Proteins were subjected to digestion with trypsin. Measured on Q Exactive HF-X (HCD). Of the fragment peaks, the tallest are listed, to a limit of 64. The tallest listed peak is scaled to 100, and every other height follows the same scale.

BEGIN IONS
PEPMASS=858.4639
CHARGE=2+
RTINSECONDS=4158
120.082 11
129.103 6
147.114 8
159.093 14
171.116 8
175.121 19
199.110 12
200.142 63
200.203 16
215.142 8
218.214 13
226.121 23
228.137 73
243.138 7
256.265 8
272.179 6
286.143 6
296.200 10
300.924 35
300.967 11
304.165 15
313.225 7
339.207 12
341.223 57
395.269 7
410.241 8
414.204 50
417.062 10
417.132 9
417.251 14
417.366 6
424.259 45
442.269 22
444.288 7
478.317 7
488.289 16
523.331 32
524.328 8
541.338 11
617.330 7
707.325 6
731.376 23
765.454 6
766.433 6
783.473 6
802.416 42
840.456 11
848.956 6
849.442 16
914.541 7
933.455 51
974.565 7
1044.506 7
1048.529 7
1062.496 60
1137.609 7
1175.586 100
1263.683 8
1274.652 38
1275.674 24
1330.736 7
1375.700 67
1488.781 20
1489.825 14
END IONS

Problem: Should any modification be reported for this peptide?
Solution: No modifications to list.

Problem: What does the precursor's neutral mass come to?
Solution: Subtract 1.00728 from the m/z and multiply the result by 2: 1714.913 Da.

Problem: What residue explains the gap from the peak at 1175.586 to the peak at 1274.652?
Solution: The two peaks differ by 99.066; this matches valine (V), residue mass 99.068.

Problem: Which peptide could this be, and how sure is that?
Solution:
1) NLLTVLEMANEALER	very strong, 99%

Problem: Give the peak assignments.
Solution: 175.121: y1, 304.165: y2, 417.251: y3, 488.289: y4, 617.330: y5, 731.376: y6, 802.416: y7, 933.455: y8, 1062.496: y9, 1175.586: y10, 1274.652: y11, 1375.700: y12, 1488.781: y13, 228.137: b2, 341.223: b3, 442.269: b4, 541.338: b5, 783.473: b7, 1044.506: y9-H2O, 424.259: b4-H2O, 523.331: b5-H2O, 765.454: b7-H2O, 766.433: b7-NH3, 200.142: a2, 313.225: a3, 215.142: internal LT, 243.138: internal LE

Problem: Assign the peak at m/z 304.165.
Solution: mz=304.165; ion=y2; description=the last 2 residues (ER), charge 1+